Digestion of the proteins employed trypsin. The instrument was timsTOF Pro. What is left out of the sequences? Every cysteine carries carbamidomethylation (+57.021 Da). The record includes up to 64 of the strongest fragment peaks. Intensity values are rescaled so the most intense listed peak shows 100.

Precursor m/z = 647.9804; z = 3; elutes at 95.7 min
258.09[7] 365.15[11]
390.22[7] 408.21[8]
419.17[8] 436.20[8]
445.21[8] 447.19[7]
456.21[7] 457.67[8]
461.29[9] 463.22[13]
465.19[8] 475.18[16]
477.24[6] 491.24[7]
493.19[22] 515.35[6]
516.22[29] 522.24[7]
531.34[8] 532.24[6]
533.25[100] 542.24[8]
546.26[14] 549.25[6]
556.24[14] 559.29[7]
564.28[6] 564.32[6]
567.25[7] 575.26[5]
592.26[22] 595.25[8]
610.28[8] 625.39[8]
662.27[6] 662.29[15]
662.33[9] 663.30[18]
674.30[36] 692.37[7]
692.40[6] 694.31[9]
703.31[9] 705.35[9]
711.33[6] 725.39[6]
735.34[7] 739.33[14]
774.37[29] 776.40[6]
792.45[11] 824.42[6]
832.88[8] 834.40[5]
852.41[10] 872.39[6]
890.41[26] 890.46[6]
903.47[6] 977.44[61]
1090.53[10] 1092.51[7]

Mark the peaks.
436.20: y3 +CTR, 533.25: y4 +P, 662.29: y5 +E, 890.41: y7 +DL, 977.44: y8 +S, 1090.53: y9 +L, 725.39: y12++ +VFI, 493.19: b4, 592.26: b5 +V, 739.33: b6 +F, 852.41: b7 +I, 419.17: y3-NH3, 516.22: y4-NH3, 872.39: y7-H2O, 475.18: b4-H2O, 834.40: b7-H2O, 824.42: a7, 258.09: PC internal, 463.22: DTFV internal

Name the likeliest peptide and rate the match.
EDTFVFILSDLEPCTR, confident

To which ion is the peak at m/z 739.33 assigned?
The peak at m/z 739.33 comes from b6, that is, the first 6 residues (EDTFVF), charge 1+.